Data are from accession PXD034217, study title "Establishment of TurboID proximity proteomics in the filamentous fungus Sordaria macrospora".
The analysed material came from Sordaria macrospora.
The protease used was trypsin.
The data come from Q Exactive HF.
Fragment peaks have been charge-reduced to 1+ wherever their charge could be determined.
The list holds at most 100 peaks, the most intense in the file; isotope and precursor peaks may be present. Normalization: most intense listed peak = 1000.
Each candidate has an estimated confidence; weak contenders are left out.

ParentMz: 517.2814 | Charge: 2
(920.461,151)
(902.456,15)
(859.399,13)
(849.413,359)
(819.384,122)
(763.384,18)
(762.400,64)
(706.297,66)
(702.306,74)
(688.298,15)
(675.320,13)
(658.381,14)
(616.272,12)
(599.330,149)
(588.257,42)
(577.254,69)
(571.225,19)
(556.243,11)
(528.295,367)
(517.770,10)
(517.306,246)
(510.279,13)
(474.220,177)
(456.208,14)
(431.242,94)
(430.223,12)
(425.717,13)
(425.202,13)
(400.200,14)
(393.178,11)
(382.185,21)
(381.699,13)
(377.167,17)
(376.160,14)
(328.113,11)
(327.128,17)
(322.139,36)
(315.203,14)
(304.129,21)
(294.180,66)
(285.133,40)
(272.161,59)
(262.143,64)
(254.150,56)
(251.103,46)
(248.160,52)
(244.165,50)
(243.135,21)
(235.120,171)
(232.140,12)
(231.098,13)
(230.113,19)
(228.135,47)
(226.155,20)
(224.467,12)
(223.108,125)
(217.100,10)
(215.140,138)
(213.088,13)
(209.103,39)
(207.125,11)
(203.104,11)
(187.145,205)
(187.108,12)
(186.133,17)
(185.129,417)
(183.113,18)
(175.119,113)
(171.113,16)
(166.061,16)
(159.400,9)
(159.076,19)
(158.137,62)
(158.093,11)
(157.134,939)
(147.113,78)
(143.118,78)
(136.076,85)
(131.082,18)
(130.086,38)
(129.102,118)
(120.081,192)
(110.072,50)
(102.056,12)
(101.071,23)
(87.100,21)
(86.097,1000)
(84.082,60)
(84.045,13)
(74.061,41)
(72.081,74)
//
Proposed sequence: LASYAPHFK
Chance of being right: 0.99
PTMs: none | Elemental formula: C50H72N12O12 | Calculated monoisotopic mass: 1032.5393 Da | Precursor mass error: +8.7 ppm | Bond coverage: 8 of 8 | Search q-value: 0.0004 | Observed mass: 1032.548 Da
Peak annotations:
m/z 86.097: immonium L/I
m/z 157.134: a2
m/z 185.129: b2
m/z 528.295: y4
m/z 849.413: y7
m/z 120.081: immonium F
m/z 235.120: PH internal
m/z 920.461: y8
m/z 599.330: y5
m/z 223.108: SY-CO internal
m/z 129.102: y1-H2O
m/z 431.242: y3
m/z 136.076: immonium Y
m/z 147.113: y1
m/z 294.180: y2
m/z 762.400: y6
m/z 158.137: a2 iso1
m/z 84.082: immonium K-NH3
m/z 272.161: b3
m/z 254.150: b3-H2O
m/z 244.165: a3
m/z 110.072: immonium H
m/z 251.103: SY internal
m/z 285.133: HF internal
m/z 130.086: y1-NH3
m/z 322.139: ASY internal
m/z 382.185: PHF internal
m/z 304.129: ASY-H2O internal
m/z 87.100: immonium L/I iso1
m/z 159.076: AS internal
m/z 131.082: AS-CO internal
m/z 186.133: b2 iso1
m/z 902.456: y8-H2O
m/z 510.279: y4-H2O
m/z 381.699: y6 2+
m/z 207.125: PH-CO internal
m/z 393.178: ASYA internal